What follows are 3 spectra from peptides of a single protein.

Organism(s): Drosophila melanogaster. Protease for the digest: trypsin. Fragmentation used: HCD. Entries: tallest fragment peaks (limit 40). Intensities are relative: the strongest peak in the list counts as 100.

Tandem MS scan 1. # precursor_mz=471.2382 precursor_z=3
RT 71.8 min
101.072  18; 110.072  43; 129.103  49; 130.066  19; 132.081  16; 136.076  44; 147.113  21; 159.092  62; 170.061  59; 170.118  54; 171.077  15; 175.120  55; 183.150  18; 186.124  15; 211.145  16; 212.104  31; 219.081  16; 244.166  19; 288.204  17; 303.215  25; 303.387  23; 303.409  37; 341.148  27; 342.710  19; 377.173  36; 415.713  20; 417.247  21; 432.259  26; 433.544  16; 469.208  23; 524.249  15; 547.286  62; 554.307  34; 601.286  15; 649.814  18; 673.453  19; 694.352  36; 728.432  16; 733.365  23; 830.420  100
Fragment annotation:
y1: 175.120
y2: 303.215
y3: 432.259
y4: 547.286
y5: 733.365
y6: 830.420
y6++: 415.713
y9++: 601.286
y10++: 649.814
y10+++: 433.544
b2: 211.145
a2: 183.150
internal PNE: 341.148
internal PNEQ: 469.208
imm. Q: 101.072
imm. W: 159.092
Assignment: LPNEQPWDEKR
Reliability: very high

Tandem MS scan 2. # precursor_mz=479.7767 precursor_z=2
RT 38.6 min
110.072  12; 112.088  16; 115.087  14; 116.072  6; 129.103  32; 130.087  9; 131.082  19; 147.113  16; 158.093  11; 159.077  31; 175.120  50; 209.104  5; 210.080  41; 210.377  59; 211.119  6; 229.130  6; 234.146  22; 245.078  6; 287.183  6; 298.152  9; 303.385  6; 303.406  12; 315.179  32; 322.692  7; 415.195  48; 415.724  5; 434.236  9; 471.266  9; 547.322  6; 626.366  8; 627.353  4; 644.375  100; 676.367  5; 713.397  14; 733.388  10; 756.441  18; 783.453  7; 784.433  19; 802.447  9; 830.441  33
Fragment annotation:
y1: 175.120
y4: 434.236
y5: 547.322
y6: 644.375
y6++: 322.692
b2: 159.077
b3: 315.179
b6: 626.366
b7: 713.397
b8: 784.433
y1-NH3: 158.093
y2-NH3: 229.130
y6-NH3: 627.353
y7-NH3: 783.453
b3-NH3: 298.152
a2: 131.082
a3: 287.183
a8: 756.441
precursor-NH3++: 471.266
imm. R-NH3: 112.088
Assignment: SARPLTSAR
Reliability: very high

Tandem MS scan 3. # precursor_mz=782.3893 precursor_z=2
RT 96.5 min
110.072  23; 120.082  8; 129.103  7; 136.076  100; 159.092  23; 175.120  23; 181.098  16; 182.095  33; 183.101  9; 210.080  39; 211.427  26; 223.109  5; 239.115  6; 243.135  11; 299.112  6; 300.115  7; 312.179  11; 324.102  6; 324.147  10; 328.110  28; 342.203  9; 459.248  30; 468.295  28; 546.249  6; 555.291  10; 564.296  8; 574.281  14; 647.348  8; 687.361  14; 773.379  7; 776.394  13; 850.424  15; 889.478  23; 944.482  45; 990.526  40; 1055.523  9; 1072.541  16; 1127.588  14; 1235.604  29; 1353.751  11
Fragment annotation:
y1: 175.120
y6: 647.348
y7: 776.394
y8: 889.478
y9: 990.526
y10: 1127.588
y10++: 564.296
y10-H2O++: 555.291
a2: 223.109
precursor-H2O++: 773.379
imm. H: 110.072
imm. Y: 136.076
imm. W: 159.092
Assignment: SYWHTLEINTSGR
Reliability: high

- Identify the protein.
  Large ribosomal subunit protein uL18m (mRpL18, Q9XY36).

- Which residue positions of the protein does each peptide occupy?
  SARPLTSAR (4-12), SYWHTLEINTSGR (58-70), LPNEQPWDEKR (158-168).

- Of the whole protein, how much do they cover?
  33 of 186 residues (18%).